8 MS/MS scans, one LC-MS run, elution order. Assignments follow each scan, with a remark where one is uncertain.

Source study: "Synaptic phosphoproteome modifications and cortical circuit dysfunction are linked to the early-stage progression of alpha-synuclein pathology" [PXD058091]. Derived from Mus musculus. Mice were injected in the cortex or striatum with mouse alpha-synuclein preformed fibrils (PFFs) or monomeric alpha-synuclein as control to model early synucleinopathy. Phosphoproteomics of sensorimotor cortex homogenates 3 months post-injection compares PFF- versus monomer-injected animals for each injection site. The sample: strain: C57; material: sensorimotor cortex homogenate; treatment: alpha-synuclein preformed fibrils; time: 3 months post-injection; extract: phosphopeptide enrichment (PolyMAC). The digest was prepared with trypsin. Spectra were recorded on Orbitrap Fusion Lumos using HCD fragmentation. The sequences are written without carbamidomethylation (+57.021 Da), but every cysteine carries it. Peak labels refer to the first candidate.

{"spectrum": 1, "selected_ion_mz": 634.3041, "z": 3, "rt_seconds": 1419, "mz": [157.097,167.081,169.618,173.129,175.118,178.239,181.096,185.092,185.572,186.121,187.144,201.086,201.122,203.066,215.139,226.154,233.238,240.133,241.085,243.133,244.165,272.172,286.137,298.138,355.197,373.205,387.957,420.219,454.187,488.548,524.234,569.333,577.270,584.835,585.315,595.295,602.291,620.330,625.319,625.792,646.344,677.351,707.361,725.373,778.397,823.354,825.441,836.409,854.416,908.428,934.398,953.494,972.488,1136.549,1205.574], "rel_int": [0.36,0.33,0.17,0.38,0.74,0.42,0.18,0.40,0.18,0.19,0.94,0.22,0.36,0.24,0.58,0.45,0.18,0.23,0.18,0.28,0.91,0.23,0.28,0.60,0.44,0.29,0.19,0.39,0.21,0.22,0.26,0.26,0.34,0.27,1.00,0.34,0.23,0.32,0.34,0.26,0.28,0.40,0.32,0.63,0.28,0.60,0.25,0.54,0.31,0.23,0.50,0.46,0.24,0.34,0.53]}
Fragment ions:
ion	m/z
y1	175.12
a2	187.14
b2	215.14
y4	420.22
y6	620.33
y7	677.35
y8	778.40
y12	1136.55
y13-H3PO4	1205.57
Ranking:
- TLSPAKS[+79.9663]PSSSTGSIASSR: 0.40
- TLS[+79.9663]PAKSPSSSTGSIASSR: 0.35
- TLSPAKSPS[+79.9663]SSTGSIASSR: 0.05
- something else: 0.20
The doubt is over which residue is modified.

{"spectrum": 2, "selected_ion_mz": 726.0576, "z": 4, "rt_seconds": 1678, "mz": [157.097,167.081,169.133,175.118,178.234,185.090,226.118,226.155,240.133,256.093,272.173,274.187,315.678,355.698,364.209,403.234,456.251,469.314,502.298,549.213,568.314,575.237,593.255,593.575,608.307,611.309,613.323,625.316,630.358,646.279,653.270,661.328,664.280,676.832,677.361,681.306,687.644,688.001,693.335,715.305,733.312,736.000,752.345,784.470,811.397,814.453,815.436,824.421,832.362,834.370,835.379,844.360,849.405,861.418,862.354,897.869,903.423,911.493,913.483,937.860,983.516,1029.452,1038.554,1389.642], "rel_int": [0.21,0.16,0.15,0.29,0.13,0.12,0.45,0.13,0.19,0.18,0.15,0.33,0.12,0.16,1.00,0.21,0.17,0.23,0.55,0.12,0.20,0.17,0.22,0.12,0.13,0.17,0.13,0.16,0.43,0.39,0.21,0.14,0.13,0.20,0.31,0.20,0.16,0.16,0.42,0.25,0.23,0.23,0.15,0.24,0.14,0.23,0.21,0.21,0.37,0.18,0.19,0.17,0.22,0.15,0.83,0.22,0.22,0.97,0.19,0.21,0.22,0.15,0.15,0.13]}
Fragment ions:
ion	m/z
int PS-CO	157.10
int PS-H2O	167.08
y1	175.12
int PS	185.09
int PQ	226.12
int AAP	240.13
y2	274.19
y6-NH3²⁺	355.70
y6²⁺	364.21
y3	403.23
y8²⁺	456.25
y4	502.30
b5	575.24
y5	630.36
b6	646.28
b7-H2O	715.31
b7	733.31
b8	862.35
y8	911.49
Ranking:
- SRDESASETST[+79.9663]PSEHS[+79.9663]AAPSPQVEVR: 0.25
- SRDESASETS[+79.9663]T[+79.9663]PSEHSAAPSPQVEVR: 0.15
- SRDESASETST[+79.9663]PS[+79.9663]EHSAAPSPQVEVR: 0.15
- SRDESASETS[+79.9663]TPSEHS[+79.9663]AAPSPQVEVR: 0.10
- something else: 0.35
The doubt is over which residue is modified.

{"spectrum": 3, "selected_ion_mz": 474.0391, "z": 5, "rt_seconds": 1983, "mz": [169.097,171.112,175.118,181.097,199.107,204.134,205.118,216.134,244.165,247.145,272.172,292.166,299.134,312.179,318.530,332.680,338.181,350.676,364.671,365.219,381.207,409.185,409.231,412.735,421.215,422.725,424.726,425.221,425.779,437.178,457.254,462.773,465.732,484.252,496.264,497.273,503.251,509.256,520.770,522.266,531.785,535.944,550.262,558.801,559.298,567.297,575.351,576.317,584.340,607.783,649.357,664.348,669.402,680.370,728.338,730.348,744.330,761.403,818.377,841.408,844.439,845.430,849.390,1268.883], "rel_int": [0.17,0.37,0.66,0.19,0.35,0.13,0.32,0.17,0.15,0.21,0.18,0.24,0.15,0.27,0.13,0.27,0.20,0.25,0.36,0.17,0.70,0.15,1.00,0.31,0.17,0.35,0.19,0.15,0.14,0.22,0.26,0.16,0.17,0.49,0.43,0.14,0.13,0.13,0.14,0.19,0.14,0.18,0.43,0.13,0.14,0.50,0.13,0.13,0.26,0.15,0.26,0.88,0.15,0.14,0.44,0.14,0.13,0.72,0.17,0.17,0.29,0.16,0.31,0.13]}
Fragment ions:
ion	m/z
int PA	169.10
int LG	171.11
y1	175.12
int PT-H2O	181.10
int PT	199.11
y3²⁺	205.12
int SK	216.13
b2	292.17
y2	312.18
y6²⁺	332.68
int SHL	338.18
b6²⁺	364.67
y7²⁺	381.21
y3	409.23
b7²⁺	421.22
y8-H3PO4²⁺	422.73
int PDSH	437.18
y4	496.26
y14³⁺	509.26
int PDSHL	550.26
y11-H3PO4²⁺	558.80
y11-H3PO4²⁺ 13C	559.30
y5	567.30
int PTLGSK	584.34
y11²⁺	607.78
y6	664.35
b6	728.34
y7	761.40
b7	841.41
y8-H3PO4	844.44
Ranking:
- KYPDSHLPTLGSKT[+79.9663]PPASPHR: 0.95

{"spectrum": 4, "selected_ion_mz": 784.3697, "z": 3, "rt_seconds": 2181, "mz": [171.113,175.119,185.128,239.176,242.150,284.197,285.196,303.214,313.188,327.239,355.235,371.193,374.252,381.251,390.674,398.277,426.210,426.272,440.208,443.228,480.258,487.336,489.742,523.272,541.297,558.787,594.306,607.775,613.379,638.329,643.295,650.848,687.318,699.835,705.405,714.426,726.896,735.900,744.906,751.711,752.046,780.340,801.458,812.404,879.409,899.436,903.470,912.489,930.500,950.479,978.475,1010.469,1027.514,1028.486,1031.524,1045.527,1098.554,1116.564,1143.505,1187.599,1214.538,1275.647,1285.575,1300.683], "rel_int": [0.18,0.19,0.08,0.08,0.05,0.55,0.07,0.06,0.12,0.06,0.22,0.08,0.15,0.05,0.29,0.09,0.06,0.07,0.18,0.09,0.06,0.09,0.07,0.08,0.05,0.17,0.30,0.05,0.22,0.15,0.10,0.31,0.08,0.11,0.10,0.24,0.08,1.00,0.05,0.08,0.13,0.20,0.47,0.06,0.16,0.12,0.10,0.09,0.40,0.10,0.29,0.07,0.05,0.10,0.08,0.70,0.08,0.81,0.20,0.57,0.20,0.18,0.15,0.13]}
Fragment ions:
ion	m/z
y1	175.12
b6²⁺	390.67
b7²⁺	440.21
y4	480.26
b8²⁺	489.74
y11-H3PO4²⁺	638.33
y11²⁺	687.32
y6	705.41
precursor-H3PO4³⁺	751.71
precursor-H3PO4³⁺ 13C	752.05
b6	780.34
b7	879.41
y8-H3PO4	903.47
a8	950.48
b8	978.48
y9-H3PO4	1031.52
y11-H3PO4	1275.65
Ranking:
- NHREQDVVPFQES[+79.9663]PKYAAR: 0.90

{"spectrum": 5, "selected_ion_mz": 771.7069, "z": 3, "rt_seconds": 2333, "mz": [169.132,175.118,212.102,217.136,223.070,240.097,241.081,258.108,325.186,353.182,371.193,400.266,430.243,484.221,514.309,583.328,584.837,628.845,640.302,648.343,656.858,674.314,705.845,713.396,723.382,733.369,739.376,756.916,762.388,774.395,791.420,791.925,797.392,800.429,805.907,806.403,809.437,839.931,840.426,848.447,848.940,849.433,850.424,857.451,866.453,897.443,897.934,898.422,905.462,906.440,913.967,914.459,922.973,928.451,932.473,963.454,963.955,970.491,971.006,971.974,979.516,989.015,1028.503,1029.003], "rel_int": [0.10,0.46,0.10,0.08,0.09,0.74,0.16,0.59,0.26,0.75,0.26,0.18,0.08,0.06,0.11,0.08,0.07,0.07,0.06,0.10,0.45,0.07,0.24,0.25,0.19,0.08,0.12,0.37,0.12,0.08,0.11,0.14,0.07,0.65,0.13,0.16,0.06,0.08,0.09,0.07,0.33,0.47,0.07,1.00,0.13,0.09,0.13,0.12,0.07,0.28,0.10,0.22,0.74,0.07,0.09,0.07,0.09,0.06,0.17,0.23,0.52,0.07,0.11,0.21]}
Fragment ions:
ion	m/z
y1	175.12
int NP	212.10
b2-H2O	240.10
b2-NH3	241.08
b2	258.11
b3-H2O	353.18
b3	371.19
y3	400.27
b4-H2O	484.22
y4	514.31
y5-H3PO4	583.33
y13-H3PO4²⁺	656.86
y13²⁺	705.85
y14-H3PO4²⁺	713.40
y15-H3PO4²⁺	756.92
y14²⁺	762.39
y15-NH3²⁺	797.39
y16-H3PO4²⁺	800.43
y15²⁺	805.91
y15²⁺ 13C	806.40
y17-H3PO4²⁺	857.45
y17-H2O²⁺	897.44
y17-NH3²⁺	897.93
y17²⁺	906.44
y18-H3PO4²⁺	922.97
y18-NH3²⁺	963.45
y18-NH3²⁺ 13C	963.96
y19-H3PO4²⁺	979.52
y19²⁺	1028.50
y19²⁺ 13C	1029.00
Ranking:
- EQLMNSSLGSGTASLRS[+79.9663]NPKR: 0.75
- EQLMNSSLGSGTAS[+79.9663]LRSNPKR: 0.10
- EQLMNSSLGSGT[+79.9663]ASLRSNPKR: 0.05
- EQLMNSSLGS[+79.9663]GTASLRSNPKR: 0.05
The doubt is over which residue is modified.

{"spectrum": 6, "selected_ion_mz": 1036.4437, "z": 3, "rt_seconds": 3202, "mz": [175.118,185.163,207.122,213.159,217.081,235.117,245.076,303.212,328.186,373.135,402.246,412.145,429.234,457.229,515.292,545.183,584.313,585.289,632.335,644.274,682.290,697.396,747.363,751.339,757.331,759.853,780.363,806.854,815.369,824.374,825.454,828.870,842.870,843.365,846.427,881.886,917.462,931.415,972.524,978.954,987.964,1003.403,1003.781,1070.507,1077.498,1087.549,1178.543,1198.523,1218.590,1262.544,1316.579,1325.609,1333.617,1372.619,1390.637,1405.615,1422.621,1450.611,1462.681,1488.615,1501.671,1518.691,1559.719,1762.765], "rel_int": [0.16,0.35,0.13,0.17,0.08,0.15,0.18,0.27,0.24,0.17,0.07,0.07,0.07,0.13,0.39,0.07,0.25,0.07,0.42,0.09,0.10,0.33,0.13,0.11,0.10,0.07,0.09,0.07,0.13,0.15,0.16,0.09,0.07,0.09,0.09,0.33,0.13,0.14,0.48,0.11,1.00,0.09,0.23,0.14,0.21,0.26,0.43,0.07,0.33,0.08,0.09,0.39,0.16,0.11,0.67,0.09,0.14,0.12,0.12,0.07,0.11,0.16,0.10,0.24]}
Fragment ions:
ion	m/z
y1	175.12
y3	402.25
int RHY	457.23
y5	632.34
b12-H3PO4²⁺	644.27
y6	747.36
y13²⁺	780.36
b15-H3PO4²⁺	842.87
b15-H3PO4²⁺ 13C	843.37
y7	846.43
y8	917.46
precursor-H3PO4³⁺	1003.78
y9	1077.50
y10	1178.54
y19²⁺	1198.52
y11	1325.61
y24-NH3²⁺	1405.62
b13-H3PO4	1450.61
y12	1462.68
y25-H2O²⁺	1488.62
y13	1559.72
Ranking:
- IS[+79.9663]TASGDGRHYCYPHFTCAVDTENIR: 0.45
- ISTAS[+79.9663]GDGRHYCYPHFTCAVDTENIR: 0.30
- IST[+79.9663]ASGDGRHYCYPHFTCAVDTENIR: 0.20
The doubt is over which residue is modified.

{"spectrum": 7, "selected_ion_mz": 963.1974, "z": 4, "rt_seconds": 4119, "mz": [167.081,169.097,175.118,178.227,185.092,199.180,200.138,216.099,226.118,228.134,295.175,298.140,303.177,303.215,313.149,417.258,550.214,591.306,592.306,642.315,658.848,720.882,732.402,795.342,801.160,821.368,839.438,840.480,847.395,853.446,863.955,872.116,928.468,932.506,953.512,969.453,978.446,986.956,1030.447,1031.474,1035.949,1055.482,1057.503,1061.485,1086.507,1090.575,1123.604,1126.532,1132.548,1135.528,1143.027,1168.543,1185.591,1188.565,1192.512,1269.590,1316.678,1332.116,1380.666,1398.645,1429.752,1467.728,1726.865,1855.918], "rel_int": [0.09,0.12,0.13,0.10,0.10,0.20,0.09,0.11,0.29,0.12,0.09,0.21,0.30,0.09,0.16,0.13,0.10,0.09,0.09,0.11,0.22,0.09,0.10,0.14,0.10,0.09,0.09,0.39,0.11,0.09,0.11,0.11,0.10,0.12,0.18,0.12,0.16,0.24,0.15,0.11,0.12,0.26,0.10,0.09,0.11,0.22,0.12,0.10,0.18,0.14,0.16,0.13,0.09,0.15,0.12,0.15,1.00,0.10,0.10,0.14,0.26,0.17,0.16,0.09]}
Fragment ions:
ion	m/z
b3-H2O	295.18
y5	591.31
y16-H3PO4²⁺	821.37
y7-NH3	839.44
b8	840.48
y8	953.51
y19-H3PO4²⁺	986.96
y20-H3PO4²⁺	1030.45
y19²⁺	1035.95
b10	1123.60
y22-H3PO4²⁺	1143.03
b14	1467.73
Ranking:
- KPSLVSDLPWEGASPQSPSFSGSEDSGS[+79.9663]PKHQNTTK: 0.35
- KPSLVSDLPWEGASPQSPSFS[+79.9663]GSEDSGSPKHQNTTK: 0.10
- KPSLVSDLPWEGASPQSPSFSGSEDS[+79.9663]GSPKHQNTTK: 0.05
- KPSLVSDLPWEGASPQSPSFSGS[+79.9663]EDSGSPKHQNTTK: 0.05
- something else: 0.45
The doubt is over which residue is modified.
Further peaks fit a co-eluting peptide: LIDDYGVEEEPAELPEGTSLTVDNKR (3+), giving y1 175.12, y2 303.22, y3 417.26, y8 932.51, y10 1090.58, y12 1316.68, y13 1429.75, y17 1855.92

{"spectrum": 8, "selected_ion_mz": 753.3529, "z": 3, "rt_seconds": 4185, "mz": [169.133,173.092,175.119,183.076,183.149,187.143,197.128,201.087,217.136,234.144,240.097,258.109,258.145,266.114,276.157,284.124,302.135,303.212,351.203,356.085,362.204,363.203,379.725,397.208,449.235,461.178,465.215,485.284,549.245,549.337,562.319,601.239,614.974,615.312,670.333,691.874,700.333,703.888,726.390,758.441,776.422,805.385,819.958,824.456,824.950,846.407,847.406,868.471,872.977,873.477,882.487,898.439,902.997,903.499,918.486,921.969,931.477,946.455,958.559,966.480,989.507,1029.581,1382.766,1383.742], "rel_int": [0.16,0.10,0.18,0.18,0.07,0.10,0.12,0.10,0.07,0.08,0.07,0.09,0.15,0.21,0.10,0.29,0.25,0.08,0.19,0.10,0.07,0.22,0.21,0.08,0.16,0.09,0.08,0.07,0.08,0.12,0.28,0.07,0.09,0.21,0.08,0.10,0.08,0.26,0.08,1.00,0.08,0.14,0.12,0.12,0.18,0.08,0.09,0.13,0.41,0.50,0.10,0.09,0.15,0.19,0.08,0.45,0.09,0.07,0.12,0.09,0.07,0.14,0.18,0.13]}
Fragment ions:
ion	m/z
y4-NH3²⁺	173.09
b3-H3PO4	258.11
int VAS	258.15
b3	356.09
y4	362.20
y8²⁺	379.73
y5	449.24
y6	562.32
y8	758.44
y16²⁺	819.96
y18-H3PO4²⁺	903.00
y18-H3PO4²⁺ 13C	903.50
y10	958.56
y11	1029.58
Ranking:
- SST[+79.9663]PS[+79.9663]PERQVASIPVLSGGTK: 0.35
- S[+79.9663]STPS[+79.9663]PERQVASIPVLSGGTK: 0.35
- SS[+79.9663]TPS[+79.9663]PERQVASIPVLSGGTK: 0.20
The doubt is over which residue is modified.